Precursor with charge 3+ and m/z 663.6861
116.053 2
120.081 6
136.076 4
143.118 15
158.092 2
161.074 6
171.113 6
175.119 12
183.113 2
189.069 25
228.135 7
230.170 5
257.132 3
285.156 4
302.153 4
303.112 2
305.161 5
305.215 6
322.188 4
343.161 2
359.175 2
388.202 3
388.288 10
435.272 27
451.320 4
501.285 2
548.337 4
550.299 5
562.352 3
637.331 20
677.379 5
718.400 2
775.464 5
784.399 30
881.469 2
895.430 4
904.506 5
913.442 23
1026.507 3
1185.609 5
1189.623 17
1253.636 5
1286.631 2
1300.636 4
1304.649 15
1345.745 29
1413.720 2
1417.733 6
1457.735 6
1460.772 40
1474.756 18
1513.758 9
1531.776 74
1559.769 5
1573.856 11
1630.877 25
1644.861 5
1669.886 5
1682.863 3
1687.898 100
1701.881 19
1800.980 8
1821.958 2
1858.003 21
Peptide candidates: {"MGIGGLDK[+304.2071]EFSDIFR": "99%"}
PTMs: a TMTpro tag on K8; Elemental formula: C83[13C]7H142N20[15N]2O26S; Monoisotopic mass: 1988.0362 Da; Mass error: +0.1 ppm; Matched intensity: 65%; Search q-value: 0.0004; From protein: Vesicle-fusing ATPase (Nsf, Q9QUL6); Species: Rattus norvegicus; Residues the ladder does not order: none
Assignments:
120.08	immonium F
143.12	internal GI-CO
158.09	y1-NH3
161.07	a2
171.11	internal GI
175.12	y1
189.07	b2
228.14	internal GIG
285.16	internal GIGG
302.15	b3
305.16	y2-NH3
305.22	cleaved tag
322.19	y2
343.16	internal GGLD
359.18	b4
435.27	y3
548.34	internal DK[+304.2071]
550.30	y4
562.35	internal K[+304.2071]E
637.33	y5
677.38	internal DK[+304.2071]E
784.40	y6
895.43	y7-H2O
913.44	y7
1345.75	y8
1460.77	y9
1573.86	y10
1630.88	y11
1669.89	y12-H2O
1687.90	y12
1800.98	y13
1858.00	y14

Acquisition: The sample comes from Rattus norvegicus. Sample conditions: material: hippocampus; time: young adult (8 weeks old at start); tmt mix: ethanol gavage and water gavage rats; fraction: 3. Digestion was done with trypsin. Instrument used: Q Exactive HF.